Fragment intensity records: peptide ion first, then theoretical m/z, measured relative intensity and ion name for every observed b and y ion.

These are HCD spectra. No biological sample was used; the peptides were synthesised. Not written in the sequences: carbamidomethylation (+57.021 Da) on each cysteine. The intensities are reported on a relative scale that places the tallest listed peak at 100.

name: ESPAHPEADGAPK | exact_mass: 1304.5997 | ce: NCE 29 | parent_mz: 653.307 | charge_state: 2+
mass/charge;height;assignment
147.113;4;y1
217.082;3;b2
244.166;53;y2
314.135;2;b3
315.203;2;y3
372.224;24;y4
385.172;4;b4
392.695;2;y8²⁺
461.225;24;y9²⁺
496.209;1;b10²⁺
496.743;2;y10²⁺
522.231;34;b5
531.728;1;b11²⁺
545.270;86;y11²⁺
558.288;4;y6
588.786;21;y12²⁺
619.283;1;b6
687.331;3;y7
748.326;1;b7
784.384;100;y8
819.363;1;b8
921.442;14;y9
934.390;9;b9
991.412;3;b10
992.480;6;y10
1062.449;23;b11
1089.532;6;y11
1159.501;1;b12

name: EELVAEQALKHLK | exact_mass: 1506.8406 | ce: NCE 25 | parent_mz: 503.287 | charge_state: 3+
mass/charge;height;assignment
147.113;2;y1
259.092;5;b2
260.197;1;y2
355.240;1;y6²⁺
372.177;1;b3
397.256;2;y3
419.269;4;y7²⁺
471.245;1;b4
483.790;10;y8²⁺
519.309;100;y9²⁺
525.351;2;y4
568.843;48;y10²⁺
625.385;29;y11²⁺
638.435;1;y5
681.375;1;b12²⁺
689.906;2;y12²⁺
709.472;2;y6
837.531;1;y7
966.573;1;y8
1037.610;1;y9

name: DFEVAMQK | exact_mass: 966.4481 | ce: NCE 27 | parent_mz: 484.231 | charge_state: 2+
mass/charge;height;assignment
147.113;6;y1
263.103;45;b2
275.171;12;y2
353.184;2;y6²⁺
392.145;26;b3
406.212;16;y3
426.718;3;y7²⁺
477.249;48;y4
491.214;5;b4
562.251;3;b5
576.317;61;y5
705.360;100;y6

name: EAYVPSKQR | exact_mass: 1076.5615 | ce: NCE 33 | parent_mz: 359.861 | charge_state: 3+
mass/charge;height;assignment
175.119;27;y1
259.656;5;y4²⁺
303.178;11;y2
308.182;100;y5²⁺
357.716;8;y6²⁺
431.272;22;y3
518.305;89;y4
615.357;79;y5
714.426;3;y6

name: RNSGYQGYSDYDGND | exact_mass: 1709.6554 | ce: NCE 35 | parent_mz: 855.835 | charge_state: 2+
mass/charge;height;assignment
134.045;2;y1
248.088;13;y2
271.151;7;b2
305.109;5;y3
358.183;5;b3
382.178;6;b7²⁺
415.205;13;b4
578.268;35;b5
706.327;46;b6
763.348;48;b7
926.411;29;b8
1013.444;9;b9
1128.470;100;b10
1291.534;6;b11
1406.561;18;b12
1463.582;5;b13

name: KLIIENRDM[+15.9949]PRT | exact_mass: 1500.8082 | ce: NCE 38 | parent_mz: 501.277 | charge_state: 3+
mass/charge;height;assignment
120.066;7;y1
242.186;20;b2
276.167;2;y2
355.270;10;b3
373.219;26;y3
453.217;30;y7²⁺
517.738;12;y8²⁺
520.255;29;y4
574.280;43;y9²⁺
630.822;100;y10²⁺
635.282;5;y5
687.364;75;y11²⁺

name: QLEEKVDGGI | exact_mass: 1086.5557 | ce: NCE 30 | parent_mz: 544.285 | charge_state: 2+
mass/charge;height;assignment
132.102;57;y1
189.123;61;y2
242.150;26;b2
246.145;13;y3
361.172;59;y4
371.193;6;b3
450.227;8;b8²⁺
460.240;49;y5
478.738;27;b9²⁺
588.335;58;y6
717.378;66;y7
727.398;11;b6
846.420;100;y8
956.468;4;b9
959.504;13;y9

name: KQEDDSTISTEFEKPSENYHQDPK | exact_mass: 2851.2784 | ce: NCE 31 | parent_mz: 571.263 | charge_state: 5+
mass/charge;height;assignment
147.113;9;y1
244.166;100;y2
257.161;1;b2
308.632;1;b5²⁺
352.148;1;b6²⁺
359.193;1;y3
386.203;2;b3
451.212;1;y7²⁺
487.251;1;y4
501.230;4;b4
540.255;1;y13³⁺
559.249;1;y9²⁺
583.269;1;y14³⁺
607.775;5;y10²⁺
608.283;2;b16³⁺
616.257;12;b5
616.951;2;y15³⁺
624.310;2;y5
645.962;8;y16³⁺
671.823;4;y11²⁺
683.657;2;y17³⁺
689.311;4;b18³⁺
703.289;7;b6
736.344;2;y12²⁺
789.352;2;b20³⁺
804.337;21;b7
809.878;4;y13²⁺
874.400;4;y14²⁺
917.421;1;b8
924.924;2;y15²⁺
968.440;4;y16²⁺
1214.544;3;y10